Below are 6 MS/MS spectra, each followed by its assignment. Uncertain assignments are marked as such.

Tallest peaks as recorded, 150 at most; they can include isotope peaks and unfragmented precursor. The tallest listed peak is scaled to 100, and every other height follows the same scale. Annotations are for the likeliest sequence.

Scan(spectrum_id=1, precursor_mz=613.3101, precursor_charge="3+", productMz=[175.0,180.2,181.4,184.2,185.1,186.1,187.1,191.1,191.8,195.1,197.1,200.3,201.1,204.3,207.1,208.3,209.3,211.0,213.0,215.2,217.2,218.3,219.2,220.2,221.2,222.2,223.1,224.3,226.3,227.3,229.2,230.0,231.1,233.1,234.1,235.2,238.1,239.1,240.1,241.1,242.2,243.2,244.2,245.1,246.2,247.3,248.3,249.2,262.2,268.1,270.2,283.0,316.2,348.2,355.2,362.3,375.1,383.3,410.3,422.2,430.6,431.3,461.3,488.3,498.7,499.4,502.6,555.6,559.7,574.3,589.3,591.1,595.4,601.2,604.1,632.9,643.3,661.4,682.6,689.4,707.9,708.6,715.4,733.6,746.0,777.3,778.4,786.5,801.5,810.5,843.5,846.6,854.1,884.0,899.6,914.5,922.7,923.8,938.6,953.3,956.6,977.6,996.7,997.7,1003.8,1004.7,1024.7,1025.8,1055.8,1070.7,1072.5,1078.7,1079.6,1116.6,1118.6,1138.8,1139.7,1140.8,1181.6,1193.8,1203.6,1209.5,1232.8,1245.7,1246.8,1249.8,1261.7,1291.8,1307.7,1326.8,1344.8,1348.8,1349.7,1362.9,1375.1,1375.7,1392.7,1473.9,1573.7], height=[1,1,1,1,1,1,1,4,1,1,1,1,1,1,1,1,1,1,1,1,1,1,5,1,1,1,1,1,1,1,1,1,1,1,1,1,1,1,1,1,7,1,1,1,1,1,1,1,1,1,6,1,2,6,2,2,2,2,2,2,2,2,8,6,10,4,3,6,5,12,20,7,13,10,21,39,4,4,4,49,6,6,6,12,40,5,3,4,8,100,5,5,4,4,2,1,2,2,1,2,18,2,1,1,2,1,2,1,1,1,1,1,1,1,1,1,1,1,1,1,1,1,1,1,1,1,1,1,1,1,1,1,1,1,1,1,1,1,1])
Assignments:
375.1 y3 +EVK
488.3 y8++
589.3 y10++ +SD
632.9 y11++ +S
689.4 y12++ +I
746.0 y13++ +L
810.5 y14++ +E
884.0 y15++ +F
219.2 b2 +AF
348.2 b3 +E
461.3 b4 +L
574.3 b5 +I
661.4 b6 +S
846.6 b15++
843.5 y7-NH3
801.5 y14-H2O++
643.3 b6-H2O
191.1 a2
Match: AFELISSDDRLTDEVK [confident, 99%]
Mass error: -1.1 ppm; From protein: Farnesyl diphosphate synthase (ispA, A0A0H3K8P7); Location: 119-134; Species: Staphylococcus aureus

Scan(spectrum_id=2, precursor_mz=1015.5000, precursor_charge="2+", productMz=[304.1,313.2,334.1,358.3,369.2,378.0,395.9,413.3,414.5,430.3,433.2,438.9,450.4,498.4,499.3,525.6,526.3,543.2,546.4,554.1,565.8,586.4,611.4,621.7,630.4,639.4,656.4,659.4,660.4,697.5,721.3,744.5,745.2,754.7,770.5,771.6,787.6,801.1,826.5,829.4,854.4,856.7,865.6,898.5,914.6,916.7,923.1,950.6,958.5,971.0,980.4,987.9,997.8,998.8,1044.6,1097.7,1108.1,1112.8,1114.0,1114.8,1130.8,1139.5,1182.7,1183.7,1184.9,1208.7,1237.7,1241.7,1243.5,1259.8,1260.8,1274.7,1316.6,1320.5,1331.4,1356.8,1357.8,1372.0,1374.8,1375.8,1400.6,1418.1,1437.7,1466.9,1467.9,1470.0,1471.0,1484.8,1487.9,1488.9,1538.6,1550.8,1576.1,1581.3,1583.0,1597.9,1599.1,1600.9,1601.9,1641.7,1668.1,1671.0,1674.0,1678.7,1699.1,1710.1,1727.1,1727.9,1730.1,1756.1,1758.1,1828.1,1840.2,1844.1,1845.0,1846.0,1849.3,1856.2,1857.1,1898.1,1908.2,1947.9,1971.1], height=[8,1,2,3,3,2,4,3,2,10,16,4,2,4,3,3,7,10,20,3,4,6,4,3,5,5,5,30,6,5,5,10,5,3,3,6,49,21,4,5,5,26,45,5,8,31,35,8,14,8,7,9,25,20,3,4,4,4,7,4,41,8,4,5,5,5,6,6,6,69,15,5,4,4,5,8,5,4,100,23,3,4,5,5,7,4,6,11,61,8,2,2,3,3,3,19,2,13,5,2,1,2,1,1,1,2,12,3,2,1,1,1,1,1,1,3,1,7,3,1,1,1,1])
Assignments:
304.1 y2 +ER
433.2 y3 +E
546.4 y4 +I
659.4 y5 +L
787.6 y6 +K
916.7 y7 +E
1130.8 y9 +DV
1259.8 y10 +E
630.4 y10++
1374.8 y11 +D
1487.9 y12 +L
744.5 y12++
1600.9 y13 +L
801.1 y13++
1730.1 y14 +E
865.6 y14++
923.1 y15++ +D
958.5 y16++ +A
430.3 b4
543.2 b5 +L
656.4 b6 +L
771.6 b7 +D
1243.5 b11
1484.8 b13 +KL
1597.9 b14 +I
1727.1 b15 +E
770.5 y6-NH3
898.5 y7-H2O
1112.8 y9-H2O
1241.7 y10-H2O
1356.8 y11-H2O
1470.0 y12-H2O
1583.0 y13-H2O
856.7 y14-H2O++
1898.1 y16-H2O
413.3 b4-NH3
526.3 b5-NH3
639.4 b6-NH3
1097.7 b10-NH3
1466.9 b13-H2O
660.4 y5 isotope
1260.8 y10 isotope
1375.8 y11 isotope
1488.9 y12 isotope
1601.9 y13 isotope
Match: NADELLDEDVEKLIEER [confident, 99%]
Mass error: +0.1 ppm; From protein: Cysteine--tRNA ligase (cysS, A6QEI2); Location: 412-428; Species: Staphylococcus aureus

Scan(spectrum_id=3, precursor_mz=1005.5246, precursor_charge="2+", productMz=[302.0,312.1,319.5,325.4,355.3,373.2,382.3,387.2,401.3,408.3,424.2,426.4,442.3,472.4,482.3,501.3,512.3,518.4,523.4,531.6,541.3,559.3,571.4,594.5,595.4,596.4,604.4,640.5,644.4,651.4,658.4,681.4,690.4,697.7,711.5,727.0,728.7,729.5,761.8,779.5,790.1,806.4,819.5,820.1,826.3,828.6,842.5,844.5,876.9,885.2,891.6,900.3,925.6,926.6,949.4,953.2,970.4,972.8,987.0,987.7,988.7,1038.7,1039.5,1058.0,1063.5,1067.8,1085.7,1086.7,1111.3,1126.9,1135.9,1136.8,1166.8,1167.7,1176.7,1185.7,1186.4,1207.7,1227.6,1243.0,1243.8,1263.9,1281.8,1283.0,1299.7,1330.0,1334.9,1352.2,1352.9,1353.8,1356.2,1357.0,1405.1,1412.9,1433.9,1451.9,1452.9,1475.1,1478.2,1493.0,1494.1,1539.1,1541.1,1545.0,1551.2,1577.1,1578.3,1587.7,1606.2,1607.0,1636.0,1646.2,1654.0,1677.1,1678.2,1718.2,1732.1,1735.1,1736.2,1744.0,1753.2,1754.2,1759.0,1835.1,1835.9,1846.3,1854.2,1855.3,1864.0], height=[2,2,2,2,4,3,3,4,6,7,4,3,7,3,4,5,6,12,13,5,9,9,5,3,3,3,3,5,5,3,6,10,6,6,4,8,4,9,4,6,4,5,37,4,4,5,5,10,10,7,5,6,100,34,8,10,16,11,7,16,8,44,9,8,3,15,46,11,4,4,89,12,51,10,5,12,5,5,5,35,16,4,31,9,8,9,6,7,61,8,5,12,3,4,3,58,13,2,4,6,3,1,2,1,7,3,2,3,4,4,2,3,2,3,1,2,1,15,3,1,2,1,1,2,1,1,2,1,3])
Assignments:
518.4 y4
681.4 y5 +Y
828.6 y6 +F
925.6 y7 +P
1038.7 y8 +L
1166.8 y9 +K
1281.8 y10 +D
1352.9 y11 +A
1451.9 y12 +V
819.5 y14++ +SV
876.9 y15++ +D
373.2 b4
559.3 b6 +SV
658.4 b7 +V
729.5 b8 +A
844.5 b9 +D
972.8 b10 +K
1085.7 b11 +L
1330.0 b13 +PF
1493.0 b14 +Y
1735.1 b16 +LE
1864.0 b17 +E
501.3 y4-NH3
1263.9 y10-H2O
1334.9 y11-H2O
1433.9 y12-H2O
1835.1 y16-NH3
953.2 y17-H2O++
355.3 b4-H2O
442.3 b5-H2O
541.3 b6-H2O
640.5 b7-H2O
711.5 b8-H2O
1067.8 b11-H2O
926.6 y7 isotope
1039.5 y8 isotope
1086.7 b11 isotope
1167.7 y9 isotope
1283.0 y10 isotope
1353.8 y11 isotope
1452.9 y12 isotope
1494.1 b14 isotope
1736.2 b16 isotope
1835.9 y16-NH3 isotope
Match: SAVDSVVADKLPFYLEEK [confident, 99%]
Mass error: -0.5 ppm

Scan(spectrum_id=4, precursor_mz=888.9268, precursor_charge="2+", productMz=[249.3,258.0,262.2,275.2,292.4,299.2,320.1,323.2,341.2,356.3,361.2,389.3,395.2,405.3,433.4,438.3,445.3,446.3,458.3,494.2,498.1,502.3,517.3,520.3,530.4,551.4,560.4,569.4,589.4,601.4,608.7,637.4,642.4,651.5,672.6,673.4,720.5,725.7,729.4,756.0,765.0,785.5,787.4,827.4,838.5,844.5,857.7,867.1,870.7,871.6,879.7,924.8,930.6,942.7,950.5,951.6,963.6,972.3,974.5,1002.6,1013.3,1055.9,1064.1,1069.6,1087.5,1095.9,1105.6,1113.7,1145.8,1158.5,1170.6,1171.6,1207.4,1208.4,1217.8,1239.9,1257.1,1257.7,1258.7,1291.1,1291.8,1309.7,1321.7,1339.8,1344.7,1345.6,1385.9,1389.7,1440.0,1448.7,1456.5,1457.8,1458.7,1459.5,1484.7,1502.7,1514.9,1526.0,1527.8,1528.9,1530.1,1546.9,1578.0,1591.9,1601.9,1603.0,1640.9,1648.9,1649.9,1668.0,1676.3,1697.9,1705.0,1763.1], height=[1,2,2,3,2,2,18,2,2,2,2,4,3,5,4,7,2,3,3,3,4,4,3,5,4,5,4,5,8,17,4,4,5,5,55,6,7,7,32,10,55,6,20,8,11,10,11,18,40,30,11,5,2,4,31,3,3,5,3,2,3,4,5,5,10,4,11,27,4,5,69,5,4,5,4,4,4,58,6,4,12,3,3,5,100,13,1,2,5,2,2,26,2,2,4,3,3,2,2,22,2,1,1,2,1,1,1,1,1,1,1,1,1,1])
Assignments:
433.4 y4
520.3 y5 +S
651.5 y6 +M
569.4 b6
1257.7 b12
1344.7 b13 +S
502.3 y5-H2O
551.4 b6-H2O
1258.7 b12 isotope
1345.6 b13 isotope
Match: (-17.03)-QIESGAPVDVFMSANTK [likely, 80%]; or something else [unlikely, 20%]

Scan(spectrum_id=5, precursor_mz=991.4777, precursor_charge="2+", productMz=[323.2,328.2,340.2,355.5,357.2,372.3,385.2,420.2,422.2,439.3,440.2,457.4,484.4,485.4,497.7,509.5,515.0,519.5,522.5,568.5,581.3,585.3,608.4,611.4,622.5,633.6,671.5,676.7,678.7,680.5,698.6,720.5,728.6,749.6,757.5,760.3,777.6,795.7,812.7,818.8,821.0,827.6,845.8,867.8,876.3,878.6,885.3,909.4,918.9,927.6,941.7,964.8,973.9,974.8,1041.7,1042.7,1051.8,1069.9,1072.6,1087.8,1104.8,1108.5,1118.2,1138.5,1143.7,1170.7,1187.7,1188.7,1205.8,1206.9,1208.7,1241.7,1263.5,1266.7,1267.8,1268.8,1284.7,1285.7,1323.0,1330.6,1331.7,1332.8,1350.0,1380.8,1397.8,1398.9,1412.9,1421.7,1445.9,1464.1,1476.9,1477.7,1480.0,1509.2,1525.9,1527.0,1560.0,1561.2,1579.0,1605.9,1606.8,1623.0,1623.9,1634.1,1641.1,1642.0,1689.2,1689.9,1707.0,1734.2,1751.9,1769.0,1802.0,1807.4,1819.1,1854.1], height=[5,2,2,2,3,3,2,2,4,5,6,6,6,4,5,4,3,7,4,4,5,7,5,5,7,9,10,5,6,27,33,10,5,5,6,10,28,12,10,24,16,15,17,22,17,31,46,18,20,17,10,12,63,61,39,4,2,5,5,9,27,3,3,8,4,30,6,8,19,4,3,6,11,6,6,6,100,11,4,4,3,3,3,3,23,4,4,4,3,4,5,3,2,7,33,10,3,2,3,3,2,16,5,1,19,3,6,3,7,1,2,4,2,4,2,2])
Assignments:
519.5 y4
633.6 y5 +N
720.5 y6 +S
777.6 y7 +G
878.6 y8 +T
1041.7 y9 +Y
1170.7 y10 +E
1284.7 y11 +N
1397.8 y12 +I
1525.9 y13 +K
1641.1 y14 +D
821.0 y14++
1769.0 y15 +K
885.3 y15++
457.4 b4
698.6 b6 +KI
812.7 b7 +N
941.7 b8 +E
1104.8 b9 +Y
1205.8 b10 +T
1350.0 b12 +GS
1464.1 b13 +N
1707.0 b15 +NE
918.9 b16++ +E
1266.7 y11-H2O
1267.8 y11-NH3
1380.8 y12-NH3
1623.0 y14-H2O
1751.9 y15-NH3
876.3 y15-H2O++
568.5 b5-NH3
680.5 b6-H2O
795.7 b7-NH3
1087.8 b9-NH3
1187.7 b10-H2O
1188.7 b10-NH3
1332.8 b12-NH3
1445.9 b13-H2O
1560.0 b14-H2O
1689.9 b15-NH3
1819.1 b16-NH3
1042.7 y9 isotope
1206.9 b10 isotope
1268.8 y11-NH3 isotope
1285.7 y11 isotope
1398.9 y12 isotope
1527.0 y13 isotope
1642.0 y14 isotope
Match: NVKDKINEYTGSNNEEK [confident, 99%]
Mass error: +1.0 ppm; From protein: Uncharacterized protein (NWMN_1526, A0A0H3KGW2); Location: 24-40; Species: Staphylococcus aureus

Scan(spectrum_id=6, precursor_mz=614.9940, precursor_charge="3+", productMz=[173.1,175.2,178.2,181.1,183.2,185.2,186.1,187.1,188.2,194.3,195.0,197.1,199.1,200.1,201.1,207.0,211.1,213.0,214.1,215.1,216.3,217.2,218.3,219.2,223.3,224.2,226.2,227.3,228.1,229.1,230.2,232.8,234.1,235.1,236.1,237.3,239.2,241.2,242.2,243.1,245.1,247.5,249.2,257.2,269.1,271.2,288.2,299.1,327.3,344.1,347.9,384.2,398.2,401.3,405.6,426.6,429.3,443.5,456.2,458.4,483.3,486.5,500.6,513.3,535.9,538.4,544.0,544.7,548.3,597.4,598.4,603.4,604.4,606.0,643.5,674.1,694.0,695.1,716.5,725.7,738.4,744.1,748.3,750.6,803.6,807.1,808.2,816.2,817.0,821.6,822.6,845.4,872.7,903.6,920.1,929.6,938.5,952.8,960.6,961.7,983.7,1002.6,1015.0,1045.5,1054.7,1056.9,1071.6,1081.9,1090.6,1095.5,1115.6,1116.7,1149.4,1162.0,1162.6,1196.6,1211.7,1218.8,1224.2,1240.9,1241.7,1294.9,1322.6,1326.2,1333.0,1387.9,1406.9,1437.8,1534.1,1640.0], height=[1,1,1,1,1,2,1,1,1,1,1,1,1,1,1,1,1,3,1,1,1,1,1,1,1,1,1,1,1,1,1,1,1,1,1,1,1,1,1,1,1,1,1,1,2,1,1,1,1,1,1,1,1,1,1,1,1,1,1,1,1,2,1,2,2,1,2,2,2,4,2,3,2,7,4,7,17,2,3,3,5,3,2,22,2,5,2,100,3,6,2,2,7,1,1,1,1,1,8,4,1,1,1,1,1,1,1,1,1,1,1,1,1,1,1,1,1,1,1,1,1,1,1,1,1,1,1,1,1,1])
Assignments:
643.5 y10++
694.0 y11++ +T
750.6 y12++ +L
816.2 y13++ +M
872.7 y14++ +L
213.0 b2 +VL
807.1 y13-H2O++
Match: VLMLTSFIEDKEVYR [probable, 90%]
Mass error: +0.2 ppm; From protein: Response regulator protein VraR (vraR, Q7A2Q1); Location: 79-93; Species: Staphylococcus aureus

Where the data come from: The material is from Staphylococcus aureus subsp. aureus str. Newman. Proteins were proteolysed with trypsin. MS2 resolution: low (0.5 m/z tolerance).